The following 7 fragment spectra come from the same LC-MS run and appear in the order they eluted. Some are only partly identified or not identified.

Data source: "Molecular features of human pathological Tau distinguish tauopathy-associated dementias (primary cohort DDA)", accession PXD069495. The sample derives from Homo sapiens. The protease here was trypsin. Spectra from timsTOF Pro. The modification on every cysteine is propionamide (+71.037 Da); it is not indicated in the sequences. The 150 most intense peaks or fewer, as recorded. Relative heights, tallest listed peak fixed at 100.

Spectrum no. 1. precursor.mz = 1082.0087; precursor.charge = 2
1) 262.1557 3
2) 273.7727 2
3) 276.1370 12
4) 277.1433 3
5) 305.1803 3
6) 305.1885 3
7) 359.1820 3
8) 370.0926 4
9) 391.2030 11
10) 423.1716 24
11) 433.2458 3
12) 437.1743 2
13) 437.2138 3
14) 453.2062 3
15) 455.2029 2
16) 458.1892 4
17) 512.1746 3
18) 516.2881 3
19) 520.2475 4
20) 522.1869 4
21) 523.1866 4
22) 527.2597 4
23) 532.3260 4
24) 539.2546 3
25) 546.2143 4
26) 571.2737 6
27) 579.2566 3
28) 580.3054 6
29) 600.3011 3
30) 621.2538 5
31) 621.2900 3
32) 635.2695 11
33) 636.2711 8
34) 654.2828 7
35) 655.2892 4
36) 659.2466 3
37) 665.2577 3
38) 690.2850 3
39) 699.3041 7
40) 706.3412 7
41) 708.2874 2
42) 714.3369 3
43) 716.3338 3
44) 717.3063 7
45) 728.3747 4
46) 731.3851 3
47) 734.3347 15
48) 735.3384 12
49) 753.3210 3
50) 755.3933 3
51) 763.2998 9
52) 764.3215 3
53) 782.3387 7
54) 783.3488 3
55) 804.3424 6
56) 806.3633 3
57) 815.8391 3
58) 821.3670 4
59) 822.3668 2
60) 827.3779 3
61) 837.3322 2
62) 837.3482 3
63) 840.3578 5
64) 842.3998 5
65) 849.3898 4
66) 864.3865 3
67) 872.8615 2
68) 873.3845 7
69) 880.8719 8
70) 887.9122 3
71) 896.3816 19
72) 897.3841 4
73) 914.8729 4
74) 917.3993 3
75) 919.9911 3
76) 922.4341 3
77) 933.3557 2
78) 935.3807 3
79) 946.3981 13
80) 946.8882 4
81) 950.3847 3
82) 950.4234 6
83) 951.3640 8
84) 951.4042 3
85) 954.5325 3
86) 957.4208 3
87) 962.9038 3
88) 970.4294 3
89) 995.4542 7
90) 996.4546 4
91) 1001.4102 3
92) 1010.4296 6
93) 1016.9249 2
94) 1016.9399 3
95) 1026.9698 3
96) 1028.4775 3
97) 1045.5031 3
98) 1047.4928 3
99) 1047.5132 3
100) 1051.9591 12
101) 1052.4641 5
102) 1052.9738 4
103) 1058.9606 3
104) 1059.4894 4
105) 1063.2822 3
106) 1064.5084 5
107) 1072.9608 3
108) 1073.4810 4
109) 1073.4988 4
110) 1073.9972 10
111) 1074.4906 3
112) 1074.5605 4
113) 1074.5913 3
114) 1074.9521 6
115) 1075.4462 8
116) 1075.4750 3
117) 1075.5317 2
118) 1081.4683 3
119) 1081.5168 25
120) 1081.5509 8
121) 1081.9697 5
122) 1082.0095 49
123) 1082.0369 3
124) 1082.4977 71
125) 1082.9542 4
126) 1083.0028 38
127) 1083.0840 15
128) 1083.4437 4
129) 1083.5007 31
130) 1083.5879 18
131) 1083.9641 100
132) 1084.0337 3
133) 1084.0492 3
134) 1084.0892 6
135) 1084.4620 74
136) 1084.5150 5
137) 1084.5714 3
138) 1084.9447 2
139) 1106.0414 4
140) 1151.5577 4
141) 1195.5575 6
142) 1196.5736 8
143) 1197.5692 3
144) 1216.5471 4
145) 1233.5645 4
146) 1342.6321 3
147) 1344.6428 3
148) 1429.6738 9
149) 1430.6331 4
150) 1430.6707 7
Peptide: IYNEDVSFLSVNQN[Deamidated]NYSR (0.90) / IYNEDVSFLSVNQNN[Deamidated]YSR (0.05)
The doubt is over which residue is modified.
Mods: deamidation on N14; Theoretical neutral mass: 2161.9916 Da; Mass error: +5.2 ppm; Organism: Homo sapiens; Precursor neutral mass: 2162.003 Da
Peak identities, taking the likeliest candidate:
y2	262.16
b3	391.20
int. NEDV	458.19
b4	520.25
y4	539.25
b5	635.27
b5 M+1	636.27
y5	654.28
y5 M+1	655.29
y12-H2O^2	706.34
b6-H2O	716.33
b6-NH3	717.31
b6	734.33
b6 M+1	735.34
y6-H2O	764.32
y6	782.34
y6 M+1	783.35
b7-NH3	804.34
b7	821.37
b7 M+1	822.37
y7	896.38
y7 M+1	897.38
b8-H2O	950.42
b8-NH3	951.40
y8	995.45
y8 M+1	996.45
y17-NH3^2	1016.94
b9-NH3	1064.51
parent-NH3^2	1073.48
parent^2	1082.01
y10	1195.56
y11	1342.63
y12	1429.67
y12 M+1	1430.67

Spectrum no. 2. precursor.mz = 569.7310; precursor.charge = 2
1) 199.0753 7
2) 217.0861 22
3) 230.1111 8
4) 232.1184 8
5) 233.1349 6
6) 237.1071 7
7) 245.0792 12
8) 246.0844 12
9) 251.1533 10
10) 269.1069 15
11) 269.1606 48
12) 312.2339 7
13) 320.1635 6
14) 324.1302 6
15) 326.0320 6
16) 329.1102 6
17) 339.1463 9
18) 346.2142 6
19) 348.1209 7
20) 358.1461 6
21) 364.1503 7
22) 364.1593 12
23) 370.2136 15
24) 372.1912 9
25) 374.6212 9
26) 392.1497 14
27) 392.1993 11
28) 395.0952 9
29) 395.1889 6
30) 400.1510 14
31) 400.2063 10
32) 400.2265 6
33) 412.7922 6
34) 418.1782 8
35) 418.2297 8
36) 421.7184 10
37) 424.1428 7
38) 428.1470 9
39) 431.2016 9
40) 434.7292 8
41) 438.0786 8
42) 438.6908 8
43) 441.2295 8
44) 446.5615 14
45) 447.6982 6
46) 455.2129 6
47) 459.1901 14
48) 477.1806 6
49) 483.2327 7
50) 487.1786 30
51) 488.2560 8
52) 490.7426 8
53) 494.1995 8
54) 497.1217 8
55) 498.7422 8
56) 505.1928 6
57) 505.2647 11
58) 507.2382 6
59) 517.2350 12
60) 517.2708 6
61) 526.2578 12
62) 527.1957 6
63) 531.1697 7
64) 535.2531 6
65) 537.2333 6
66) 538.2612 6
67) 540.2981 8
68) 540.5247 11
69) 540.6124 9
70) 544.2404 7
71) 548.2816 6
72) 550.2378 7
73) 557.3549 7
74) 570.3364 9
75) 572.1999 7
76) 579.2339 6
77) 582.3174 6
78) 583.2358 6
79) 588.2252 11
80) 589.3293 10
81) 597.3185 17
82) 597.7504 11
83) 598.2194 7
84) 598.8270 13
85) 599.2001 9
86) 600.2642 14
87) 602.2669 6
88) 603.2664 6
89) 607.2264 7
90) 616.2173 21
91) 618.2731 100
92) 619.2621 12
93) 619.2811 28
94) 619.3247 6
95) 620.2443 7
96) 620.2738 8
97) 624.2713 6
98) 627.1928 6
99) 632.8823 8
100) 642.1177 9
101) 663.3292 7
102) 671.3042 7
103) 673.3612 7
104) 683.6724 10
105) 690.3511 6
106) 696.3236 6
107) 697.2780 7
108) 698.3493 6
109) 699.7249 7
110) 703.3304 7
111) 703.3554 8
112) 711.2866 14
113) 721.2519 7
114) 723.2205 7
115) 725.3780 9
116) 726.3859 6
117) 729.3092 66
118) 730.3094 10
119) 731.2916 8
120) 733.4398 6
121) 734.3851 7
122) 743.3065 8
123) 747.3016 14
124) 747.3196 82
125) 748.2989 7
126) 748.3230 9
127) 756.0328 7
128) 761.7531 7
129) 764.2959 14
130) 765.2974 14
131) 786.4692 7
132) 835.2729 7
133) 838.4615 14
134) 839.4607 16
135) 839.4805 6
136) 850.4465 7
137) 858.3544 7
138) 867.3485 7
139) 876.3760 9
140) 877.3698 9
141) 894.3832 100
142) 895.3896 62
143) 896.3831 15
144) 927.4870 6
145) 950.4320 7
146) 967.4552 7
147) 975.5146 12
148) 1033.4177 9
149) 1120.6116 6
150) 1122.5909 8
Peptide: DEFESMMHL (0.98)
Mods: none; Theoretical neutral mass: 1137.4471 Da; Mass error: +0.3 ppm; Organism: Homo sapiens; Precursor neutral mass: 1137.447 Da
Peak identities:
a2	217.09
b2	245.08
y2-H2O	251.15
y2	269.16
int. ESM	348.12
a3	364.15
b3	392.15
int. MMH	400.15
y3	400.21
y7-H2O^2	438.69
y7^2	447.70
int. SMMH	487.18
y5-H2O	600.26
y5	618.27
y5 M+1	619.28
b6-H2O	721.25
y6-H2O	729.31
y6-H2O M+1	730.31
y6	747.32
y6 M+1	748.32
y7-H2O	876.38
y7	894.38
y7 M+1	895.39

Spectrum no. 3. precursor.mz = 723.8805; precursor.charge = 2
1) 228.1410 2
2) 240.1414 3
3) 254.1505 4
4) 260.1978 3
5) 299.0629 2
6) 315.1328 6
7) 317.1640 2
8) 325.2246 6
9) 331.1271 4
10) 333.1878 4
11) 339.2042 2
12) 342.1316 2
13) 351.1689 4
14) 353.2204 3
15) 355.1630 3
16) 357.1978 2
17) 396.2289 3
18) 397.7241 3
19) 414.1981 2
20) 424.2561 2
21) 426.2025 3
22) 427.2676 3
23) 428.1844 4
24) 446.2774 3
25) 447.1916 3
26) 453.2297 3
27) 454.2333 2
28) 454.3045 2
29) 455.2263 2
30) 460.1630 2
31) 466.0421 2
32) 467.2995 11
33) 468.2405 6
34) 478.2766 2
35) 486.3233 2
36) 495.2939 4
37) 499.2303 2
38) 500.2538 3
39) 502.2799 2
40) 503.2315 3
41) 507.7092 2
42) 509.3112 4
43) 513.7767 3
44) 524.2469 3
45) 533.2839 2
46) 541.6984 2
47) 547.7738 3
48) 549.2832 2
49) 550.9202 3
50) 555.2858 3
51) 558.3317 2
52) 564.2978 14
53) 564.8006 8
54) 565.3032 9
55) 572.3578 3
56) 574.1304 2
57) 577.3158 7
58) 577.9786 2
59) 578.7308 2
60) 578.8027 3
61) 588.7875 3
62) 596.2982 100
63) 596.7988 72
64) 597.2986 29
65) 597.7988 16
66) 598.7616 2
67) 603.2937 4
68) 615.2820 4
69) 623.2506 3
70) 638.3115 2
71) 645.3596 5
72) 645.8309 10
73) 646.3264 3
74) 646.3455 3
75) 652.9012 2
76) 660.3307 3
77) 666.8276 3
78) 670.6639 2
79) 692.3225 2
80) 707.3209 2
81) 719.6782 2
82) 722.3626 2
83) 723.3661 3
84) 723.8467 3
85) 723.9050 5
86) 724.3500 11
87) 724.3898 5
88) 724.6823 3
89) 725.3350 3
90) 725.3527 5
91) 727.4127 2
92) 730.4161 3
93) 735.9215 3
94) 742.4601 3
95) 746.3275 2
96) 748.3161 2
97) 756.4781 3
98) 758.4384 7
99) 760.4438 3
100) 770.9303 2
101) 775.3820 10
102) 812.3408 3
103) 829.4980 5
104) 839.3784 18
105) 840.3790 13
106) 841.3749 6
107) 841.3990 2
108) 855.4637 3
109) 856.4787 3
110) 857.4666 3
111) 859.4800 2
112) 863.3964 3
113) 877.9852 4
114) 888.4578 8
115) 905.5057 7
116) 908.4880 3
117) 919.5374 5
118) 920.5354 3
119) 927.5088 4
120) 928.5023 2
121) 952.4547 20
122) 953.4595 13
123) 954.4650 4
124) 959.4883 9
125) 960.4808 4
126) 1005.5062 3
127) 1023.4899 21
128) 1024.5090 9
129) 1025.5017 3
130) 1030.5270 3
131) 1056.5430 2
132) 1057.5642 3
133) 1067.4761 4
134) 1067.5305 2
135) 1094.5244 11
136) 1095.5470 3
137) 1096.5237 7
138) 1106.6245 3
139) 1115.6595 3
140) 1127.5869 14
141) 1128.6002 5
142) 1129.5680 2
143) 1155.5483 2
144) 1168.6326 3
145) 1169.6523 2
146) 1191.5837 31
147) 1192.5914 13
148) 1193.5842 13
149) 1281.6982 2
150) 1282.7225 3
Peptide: VGVPAALDM[Oxidation]MLTGR (0.95)
Mods: oxidation on M9; Theoretical neutral mass: 1445.7371 Da; Mass error: +6.5 ppm; Organism: Homo sapiens; Precursor neutral mass: 1445.746 Da
Peak identities:
int. GVP	254.15
a4	325.22
y3	333.19
int. VPAA	339.20
b4	353.22
b5	424.26
y4	446.28
int. ALDM[Oxidation]	447.19
a6	467.30
b6	495.29
y10^2	547.77
y11-CH4SO^2	564.30
y11-CH4SO^2 M+1	564.80
y11-CH4SO^2 M+2	565.30
y5	577.32
y11^2	596.30
y11^2 M+1	596.80
y11^2 M+2	597.30
y11^2 M+3	597.80
int. PAALDM[Oxidation]	615.28
y12^2	645.83
y6-NH3	707.32
y7-CH4SO	775.38
y7	839.38
y7 M+1	840.38
y7 M+2	841.37
y8-CH4SO	888.46
y8	952.45
y8 M+1	953.46
y8 M+2	954.47
y9-H2O	1005.51
y9	1023.49
y10	1094.52
y11-CH4SO	1127.59
y11-CH4SO M+1	1128.60
y11	1191.58
y11 M+1	1192.59

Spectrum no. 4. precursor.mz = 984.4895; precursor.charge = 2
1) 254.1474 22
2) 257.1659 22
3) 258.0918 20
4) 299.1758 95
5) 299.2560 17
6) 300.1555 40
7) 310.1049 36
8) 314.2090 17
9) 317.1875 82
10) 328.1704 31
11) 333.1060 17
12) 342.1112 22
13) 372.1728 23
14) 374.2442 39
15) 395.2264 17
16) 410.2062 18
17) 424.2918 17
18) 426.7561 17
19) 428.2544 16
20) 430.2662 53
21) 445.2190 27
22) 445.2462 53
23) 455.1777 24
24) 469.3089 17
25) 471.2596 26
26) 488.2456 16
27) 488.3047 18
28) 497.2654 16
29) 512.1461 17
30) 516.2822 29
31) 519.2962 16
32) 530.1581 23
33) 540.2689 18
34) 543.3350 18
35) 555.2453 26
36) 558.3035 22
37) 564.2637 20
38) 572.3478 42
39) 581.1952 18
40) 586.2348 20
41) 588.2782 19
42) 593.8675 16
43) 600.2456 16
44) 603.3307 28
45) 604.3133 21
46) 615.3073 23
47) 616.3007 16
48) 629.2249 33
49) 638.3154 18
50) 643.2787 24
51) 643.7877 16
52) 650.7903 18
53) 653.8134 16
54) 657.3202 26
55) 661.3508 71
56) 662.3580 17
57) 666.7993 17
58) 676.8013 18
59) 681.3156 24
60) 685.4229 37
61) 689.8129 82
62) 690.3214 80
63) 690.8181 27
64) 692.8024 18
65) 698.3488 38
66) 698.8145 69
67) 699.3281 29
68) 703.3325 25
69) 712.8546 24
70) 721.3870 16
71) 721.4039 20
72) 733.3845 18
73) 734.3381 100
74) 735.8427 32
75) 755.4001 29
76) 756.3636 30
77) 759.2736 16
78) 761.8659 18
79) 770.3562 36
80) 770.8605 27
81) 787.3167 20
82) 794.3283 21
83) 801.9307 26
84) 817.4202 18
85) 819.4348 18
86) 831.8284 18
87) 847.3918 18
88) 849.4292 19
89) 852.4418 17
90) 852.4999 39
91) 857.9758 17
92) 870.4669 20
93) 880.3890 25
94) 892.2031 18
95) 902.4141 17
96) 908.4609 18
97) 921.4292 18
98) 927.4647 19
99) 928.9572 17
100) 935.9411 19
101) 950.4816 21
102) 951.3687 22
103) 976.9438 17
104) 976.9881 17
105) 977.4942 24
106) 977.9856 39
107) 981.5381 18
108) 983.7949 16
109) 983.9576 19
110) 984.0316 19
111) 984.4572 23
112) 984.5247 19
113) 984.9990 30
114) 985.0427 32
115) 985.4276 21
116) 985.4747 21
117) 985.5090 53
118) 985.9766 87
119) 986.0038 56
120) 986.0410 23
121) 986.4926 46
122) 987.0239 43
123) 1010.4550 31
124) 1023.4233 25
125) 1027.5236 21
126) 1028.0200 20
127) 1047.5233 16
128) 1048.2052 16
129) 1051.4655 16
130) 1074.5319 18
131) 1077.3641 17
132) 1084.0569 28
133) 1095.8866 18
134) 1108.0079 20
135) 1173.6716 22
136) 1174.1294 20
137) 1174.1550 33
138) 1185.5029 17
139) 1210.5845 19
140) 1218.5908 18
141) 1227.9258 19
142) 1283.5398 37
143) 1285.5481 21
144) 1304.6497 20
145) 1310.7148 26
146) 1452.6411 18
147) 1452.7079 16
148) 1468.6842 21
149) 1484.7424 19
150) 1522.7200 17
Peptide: MTLVASEDYGDTLAAIQGL (0.90)
Mods: none; Theoretical neutral mass: 1966.9558 Da; Mass error: +4.4 ppm; Organism: Homo sapiens; Precursor neutral mass: 1966.964 Da
Peak identities:
y3-NH3	300.16
y3	317.19
b3-H2O	328.17
y4	430.27
b4	445.25
b5	516.28
y6	572.35
y7	685.42
b8	847.39
b9	1010.46
y12-H2O	1218.59
b12	1283.54
y14	1452.71

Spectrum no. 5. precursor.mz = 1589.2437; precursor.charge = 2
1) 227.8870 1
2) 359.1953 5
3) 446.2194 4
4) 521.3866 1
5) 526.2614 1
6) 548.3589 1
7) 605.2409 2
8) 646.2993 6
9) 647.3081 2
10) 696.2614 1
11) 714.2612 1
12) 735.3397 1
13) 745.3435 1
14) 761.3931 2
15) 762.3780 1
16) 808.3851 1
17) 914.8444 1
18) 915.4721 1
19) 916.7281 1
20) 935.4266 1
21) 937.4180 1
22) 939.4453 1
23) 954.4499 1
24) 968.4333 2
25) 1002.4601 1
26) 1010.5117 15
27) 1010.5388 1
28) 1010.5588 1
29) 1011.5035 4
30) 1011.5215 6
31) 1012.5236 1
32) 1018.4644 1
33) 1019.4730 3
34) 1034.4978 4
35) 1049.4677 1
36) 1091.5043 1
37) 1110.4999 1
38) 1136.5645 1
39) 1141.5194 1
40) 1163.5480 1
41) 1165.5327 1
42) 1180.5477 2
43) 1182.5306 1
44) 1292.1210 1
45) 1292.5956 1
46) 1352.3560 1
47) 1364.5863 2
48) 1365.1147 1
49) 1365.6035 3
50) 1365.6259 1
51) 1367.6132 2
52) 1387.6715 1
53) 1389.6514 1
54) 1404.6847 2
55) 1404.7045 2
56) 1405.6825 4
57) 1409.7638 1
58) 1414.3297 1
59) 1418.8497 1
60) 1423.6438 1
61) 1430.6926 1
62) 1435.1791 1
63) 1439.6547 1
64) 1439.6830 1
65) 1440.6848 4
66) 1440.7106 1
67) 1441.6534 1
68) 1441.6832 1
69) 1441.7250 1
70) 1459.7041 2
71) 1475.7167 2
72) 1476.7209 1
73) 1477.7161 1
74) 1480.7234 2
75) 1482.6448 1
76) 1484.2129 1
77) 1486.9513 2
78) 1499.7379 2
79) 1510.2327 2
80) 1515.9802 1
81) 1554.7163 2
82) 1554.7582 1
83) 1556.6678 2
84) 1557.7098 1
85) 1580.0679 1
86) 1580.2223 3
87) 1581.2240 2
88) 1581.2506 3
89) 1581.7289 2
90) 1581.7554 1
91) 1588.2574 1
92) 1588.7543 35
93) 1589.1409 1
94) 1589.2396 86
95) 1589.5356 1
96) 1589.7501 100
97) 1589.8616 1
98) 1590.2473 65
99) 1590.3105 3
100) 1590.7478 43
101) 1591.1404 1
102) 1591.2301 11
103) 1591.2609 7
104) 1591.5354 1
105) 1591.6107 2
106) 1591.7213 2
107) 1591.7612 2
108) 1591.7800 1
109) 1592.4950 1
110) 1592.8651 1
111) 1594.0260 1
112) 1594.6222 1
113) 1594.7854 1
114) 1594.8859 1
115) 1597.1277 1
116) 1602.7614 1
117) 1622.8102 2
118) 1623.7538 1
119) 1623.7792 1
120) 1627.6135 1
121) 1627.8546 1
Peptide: NPVNYFAEVEQIAFDPSNMPPGIEASPDK with an M+1 precursor (0.55) / NPVNYFAEVEQIAFDPSN[Deamidated]MPPGIEASPDK (0.15) / NPVNYFAEVEQ[Deamidated]IAFDPSNMPPGIEASPDK (0.10) / another sequence or form (0.20)
Precursor neutral mass: 3176.473 Da (M+1 peak)
Peak identities, taking the likeliest candidate:
y3	359.20
y4	446.22
y6	646.30
y6 M+1	647.31
b6	735.34
b8	935.43
y10	1010.51
b9	1034.50
b10	1163.55
y25-H2O^2	1367.61
b12-NH3	1387.67
b12	1404.68
b12 M+1	1405.68
y14	1439.68
y14 M+1	1440.68
y14 M+2	1441.68
b13	1475.72
b13 M+1	1476.72
b13 M+2	1477.72
y15	1554.72
parent-NH3^2	1580.22
parent^2	1588.75
a14	1594.79
b14	1622.81

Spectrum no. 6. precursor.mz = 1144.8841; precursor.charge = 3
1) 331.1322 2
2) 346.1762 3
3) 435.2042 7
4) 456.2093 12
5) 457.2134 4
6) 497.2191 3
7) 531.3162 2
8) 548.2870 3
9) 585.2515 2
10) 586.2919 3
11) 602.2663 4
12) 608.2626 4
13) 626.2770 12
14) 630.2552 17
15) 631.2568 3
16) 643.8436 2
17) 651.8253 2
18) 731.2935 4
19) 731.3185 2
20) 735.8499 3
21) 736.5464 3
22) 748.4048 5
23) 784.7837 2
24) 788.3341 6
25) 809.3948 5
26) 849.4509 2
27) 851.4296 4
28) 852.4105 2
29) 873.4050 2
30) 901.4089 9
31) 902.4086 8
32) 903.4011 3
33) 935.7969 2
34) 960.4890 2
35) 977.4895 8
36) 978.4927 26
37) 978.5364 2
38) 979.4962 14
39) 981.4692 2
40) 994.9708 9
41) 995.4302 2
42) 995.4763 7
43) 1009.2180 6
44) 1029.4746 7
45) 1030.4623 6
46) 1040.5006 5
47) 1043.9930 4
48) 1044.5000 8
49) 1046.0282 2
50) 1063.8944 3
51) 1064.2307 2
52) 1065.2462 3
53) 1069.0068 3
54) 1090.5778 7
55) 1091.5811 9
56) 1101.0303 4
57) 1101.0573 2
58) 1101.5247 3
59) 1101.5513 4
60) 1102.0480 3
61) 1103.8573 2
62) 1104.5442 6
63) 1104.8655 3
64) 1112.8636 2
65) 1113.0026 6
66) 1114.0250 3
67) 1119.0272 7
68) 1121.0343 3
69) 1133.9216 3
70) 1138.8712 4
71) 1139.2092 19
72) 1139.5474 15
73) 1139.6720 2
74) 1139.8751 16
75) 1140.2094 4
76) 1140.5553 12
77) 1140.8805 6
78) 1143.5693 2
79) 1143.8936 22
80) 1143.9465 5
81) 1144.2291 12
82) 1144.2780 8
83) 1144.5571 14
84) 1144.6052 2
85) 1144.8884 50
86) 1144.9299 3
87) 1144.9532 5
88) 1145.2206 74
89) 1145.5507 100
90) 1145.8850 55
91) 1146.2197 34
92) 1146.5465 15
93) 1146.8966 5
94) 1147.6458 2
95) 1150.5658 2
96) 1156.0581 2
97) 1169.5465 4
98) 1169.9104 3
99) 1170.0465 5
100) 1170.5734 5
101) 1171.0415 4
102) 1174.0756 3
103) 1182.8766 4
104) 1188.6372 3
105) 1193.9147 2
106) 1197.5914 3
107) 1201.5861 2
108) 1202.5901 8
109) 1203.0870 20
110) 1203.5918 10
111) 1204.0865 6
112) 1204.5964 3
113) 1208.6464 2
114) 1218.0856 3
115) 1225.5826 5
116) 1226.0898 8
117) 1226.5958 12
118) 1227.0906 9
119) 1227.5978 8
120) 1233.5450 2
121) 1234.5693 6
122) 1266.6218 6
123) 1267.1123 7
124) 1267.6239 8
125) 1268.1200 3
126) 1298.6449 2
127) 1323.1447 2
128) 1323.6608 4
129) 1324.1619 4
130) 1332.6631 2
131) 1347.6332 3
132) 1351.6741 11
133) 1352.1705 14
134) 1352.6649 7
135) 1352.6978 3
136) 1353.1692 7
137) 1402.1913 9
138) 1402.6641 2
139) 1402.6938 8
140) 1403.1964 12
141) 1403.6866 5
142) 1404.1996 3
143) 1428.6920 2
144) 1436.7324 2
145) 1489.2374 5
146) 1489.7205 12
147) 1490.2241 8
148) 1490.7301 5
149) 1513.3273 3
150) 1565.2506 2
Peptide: [Formyl]-LADQCTGLQGFLVFHSFGGGTGSGFTSLLMER (0.90)
Mods: formylation on the N-terminus; Theoretical neutral mass: 3431.6278 Da; Mass error: +0.8 ppm; Precursor neutral mass: 3431.630 Da
Peak identities:
y3	435.20
b4	456.21
b4 M+1	457.21
y4	548.29
b5	630.26
b5 M+1	631.26
b6	731.29
y6	748.40
b7	788.33
y7	849.45
y17^2	852.41
b8	901.41
b8 M+1	902.41
y8-H2O	978.49
y8-H2O M+1	979.50
b9	1029.47
y20^2	1043.99
y20^2 M+1	1044.50
parent-H2O^3	1138.87
parent-NH3^3	1139.21
parent-NH3^3 M+1	1139.55
parent-NH3^3 M+2	1139.88
parent-NH3^3 M+3	1140.21
parent^3	1144.89
parent^3 M+1	1145.22
parent^3 M+2	1145.55
parent^3 M+3	1145.89
y22^2	1174.08
y11	1197.59
y23^2	1202.59
y23^2 M+1	1203.09
y23^2 M+2	1203.59
y23^2 M+3	1204.09
b11	1233.55
y24^2	1266.62
y12	1298.64
y25^2	1323.14
y26^2	1351.67
y26^2 M+1	1352.17
y26^2 M+2	1352.66
y26^2 M+3	1353.17
y27^2	1402.19
y27^2 M+1	1402.69
y27^2 M+2	1403.20
y27^2 M+3	1403.69
b13-NH3	1428.69
y28^2	1489.24
b30^2	1565.25

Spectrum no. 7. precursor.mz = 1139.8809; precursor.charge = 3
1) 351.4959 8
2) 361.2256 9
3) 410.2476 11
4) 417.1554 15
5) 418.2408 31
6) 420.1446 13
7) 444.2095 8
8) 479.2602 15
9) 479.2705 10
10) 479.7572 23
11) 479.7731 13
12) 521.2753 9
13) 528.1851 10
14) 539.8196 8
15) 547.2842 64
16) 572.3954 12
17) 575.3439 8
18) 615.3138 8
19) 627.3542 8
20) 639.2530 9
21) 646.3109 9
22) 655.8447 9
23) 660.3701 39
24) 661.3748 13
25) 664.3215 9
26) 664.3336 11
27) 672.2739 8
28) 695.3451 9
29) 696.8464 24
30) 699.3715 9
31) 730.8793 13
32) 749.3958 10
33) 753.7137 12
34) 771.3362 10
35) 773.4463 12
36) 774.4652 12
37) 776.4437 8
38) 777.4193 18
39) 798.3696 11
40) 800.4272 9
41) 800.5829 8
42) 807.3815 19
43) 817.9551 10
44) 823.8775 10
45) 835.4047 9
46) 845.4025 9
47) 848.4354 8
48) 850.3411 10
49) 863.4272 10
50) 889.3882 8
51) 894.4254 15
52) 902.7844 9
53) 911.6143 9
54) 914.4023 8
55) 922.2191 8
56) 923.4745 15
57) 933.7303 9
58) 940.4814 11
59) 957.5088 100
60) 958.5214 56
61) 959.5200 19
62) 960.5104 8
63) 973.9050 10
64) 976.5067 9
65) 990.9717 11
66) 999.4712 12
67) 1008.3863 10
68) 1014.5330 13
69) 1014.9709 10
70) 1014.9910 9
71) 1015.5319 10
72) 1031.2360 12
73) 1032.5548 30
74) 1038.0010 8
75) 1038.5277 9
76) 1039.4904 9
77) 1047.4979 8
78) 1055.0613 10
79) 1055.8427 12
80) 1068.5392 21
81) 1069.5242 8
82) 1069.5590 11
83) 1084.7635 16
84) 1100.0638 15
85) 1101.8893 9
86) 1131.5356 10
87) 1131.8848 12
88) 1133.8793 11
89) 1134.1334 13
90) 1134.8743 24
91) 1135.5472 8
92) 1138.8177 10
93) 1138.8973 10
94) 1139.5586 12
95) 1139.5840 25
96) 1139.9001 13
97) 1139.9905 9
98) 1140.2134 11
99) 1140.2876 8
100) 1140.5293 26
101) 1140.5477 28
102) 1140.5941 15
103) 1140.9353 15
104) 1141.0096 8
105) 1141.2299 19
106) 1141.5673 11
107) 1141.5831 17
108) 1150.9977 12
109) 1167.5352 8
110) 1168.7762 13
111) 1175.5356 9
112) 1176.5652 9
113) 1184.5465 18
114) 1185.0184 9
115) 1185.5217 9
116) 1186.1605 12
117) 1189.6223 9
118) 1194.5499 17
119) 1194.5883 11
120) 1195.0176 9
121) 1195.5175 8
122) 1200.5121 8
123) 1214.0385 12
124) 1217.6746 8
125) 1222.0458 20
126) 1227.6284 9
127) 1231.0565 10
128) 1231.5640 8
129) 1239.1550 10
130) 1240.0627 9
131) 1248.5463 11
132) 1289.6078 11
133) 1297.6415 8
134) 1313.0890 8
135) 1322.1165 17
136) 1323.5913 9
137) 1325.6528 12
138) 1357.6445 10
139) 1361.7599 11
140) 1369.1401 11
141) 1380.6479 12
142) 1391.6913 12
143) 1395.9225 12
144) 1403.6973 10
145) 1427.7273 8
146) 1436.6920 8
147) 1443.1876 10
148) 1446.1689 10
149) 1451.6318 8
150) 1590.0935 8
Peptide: LATYSQLYQAWTEGLDWCNAGW[Oxidation]LLEGSVR (0.40) / another sequence or form (0.60)
Precursor neutral mass: 3416.621 Da
Peak identities:
y3	361.23
int. CNAG	417.16
y4	418.24
y8-H2O^2	479.26
y8-NH3^2	479.76
y5	547.28
b6-H2O	646.31
y6	660.37
y6 M+1	661.37
b6	664.33
y7	773.45
b7	777.42
y15-H2O^2	894.43
b8	940.48
y8-H2O	957.51
y9-H2O	1014.53
y9-H2O M+1	1015.53
y9	1032.55
y18-H2O^2	1038.00
b9	1068.54
y19-NH3^2	1131.54
parent-H2O^3	1133.88
y20^2	1175.54
y21-NH3^2	1231.06
y21-NH3^2 M+1	1231.56
b11	1325.65
y23-NH3^2	1369.14
y12	1391.69